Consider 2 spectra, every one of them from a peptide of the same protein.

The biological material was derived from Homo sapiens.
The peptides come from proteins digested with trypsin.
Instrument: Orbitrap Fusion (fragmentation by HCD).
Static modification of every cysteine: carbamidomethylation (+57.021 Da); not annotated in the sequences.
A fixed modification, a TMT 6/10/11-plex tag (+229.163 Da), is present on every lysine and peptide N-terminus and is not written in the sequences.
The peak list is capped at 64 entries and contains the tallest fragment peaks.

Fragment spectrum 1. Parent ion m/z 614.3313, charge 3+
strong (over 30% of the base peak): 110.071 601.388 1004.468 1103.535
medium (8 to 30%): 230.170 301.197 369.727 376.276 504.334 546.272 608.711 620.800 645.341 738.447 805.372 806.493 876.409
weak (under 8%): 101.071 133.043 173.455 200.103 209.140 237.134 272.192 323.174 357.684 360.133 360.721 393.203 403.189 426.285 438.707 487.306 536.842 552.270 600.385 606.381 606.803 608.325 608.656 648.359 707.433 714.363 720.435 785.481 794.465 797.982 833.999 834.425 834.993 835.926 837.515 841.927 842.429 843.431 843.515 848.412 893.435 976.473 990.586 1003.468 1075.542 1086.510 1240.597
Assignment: SNDVCAQVHPQK, 0.99
Peak labels:
ion	m/z
y3	601.388
b7	1004.468
b8	1103.535
imm(H)	110.071
intact tag	230.170
b4	645.341
y1	376.276
b6	876.409
b3	546.272
b5	805.372
y3²⁺	301.197
y4	738.447
y2	504.334
y4²⁺	369.727
b9²⁺	620.800
p-NH3³⁺	608.656
y4-H2O	720.435
a7	976.473
imm(C(cam))	133.043
a8	1075.542
internal CAQ	360.133
b9	1240.597
y5	837.515
y9²⁺	648.359
internal AQ	200.103
p-H2O³⁺	608.325
imm(Q)	101.071
y2-NH3	487.306
b8-NH3	1086.510
a6	848.412
internal VH-CO	209.140
internal VH	237.134

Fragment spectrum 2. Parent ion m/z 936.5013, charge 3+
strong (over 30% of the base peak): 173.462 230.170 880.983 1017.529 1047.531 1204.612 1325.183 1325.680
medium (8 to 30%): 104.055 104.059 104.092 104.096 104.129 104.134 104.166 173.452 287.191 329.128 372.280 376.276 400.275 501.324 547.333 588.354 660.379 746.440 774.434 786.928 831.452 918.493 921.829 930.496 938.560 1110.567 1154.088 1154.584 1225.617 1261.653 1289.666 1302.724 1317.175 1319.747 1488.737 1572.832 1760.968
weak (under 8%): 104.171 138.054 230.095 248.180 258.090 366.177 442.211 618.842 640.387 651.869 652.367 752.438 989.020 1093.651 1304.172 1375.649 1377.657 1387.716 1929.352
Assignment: GITSWGSEPCALPERPSLYTK, 0.98
Peak labels:
ion	m/z
y13²⁺	880.983
b8	1047.531
intact tag	230.170
y16²⁺	1017.529
y19²⁺	1204.612
b2	400.275
b3	501.324
y9-NH3	1302.724
y18²⁺+i	1154.584
y7²⁺	547.333
b4	588.354
y17²⁺	1110.567
b1	287.191
p-H2O³⁺	930.496
y9²⁺	660.379
b7	918.493
a2	372.280
b12	1488.737
b5	774.434
y1	376.276
y18²⁺	1154.088
y9	1319.747
b6	831.452
y13	1760.968
internal PCA	329.128
a5	746.440
y9-NH3²⁺+i	652.367
y9-NH3²⁺	651.869
internal PCAL	442.211
b11	1375.649
internal PC	258.090
y3	640.387
y11²⁺	752.438
internal PC-CO	230.095
y7	1093.651
y15²⁺	989.020

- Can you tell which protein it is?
  Prostate-specific antigen (KLK3, P07288).

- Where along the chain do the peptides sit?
  SNDVCAQVHPQK (180-191), GITSWGSEPCALPERPSLYTK (225-245).

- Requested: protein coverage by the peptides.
  Together they cover 33 out of 261 residues (13%).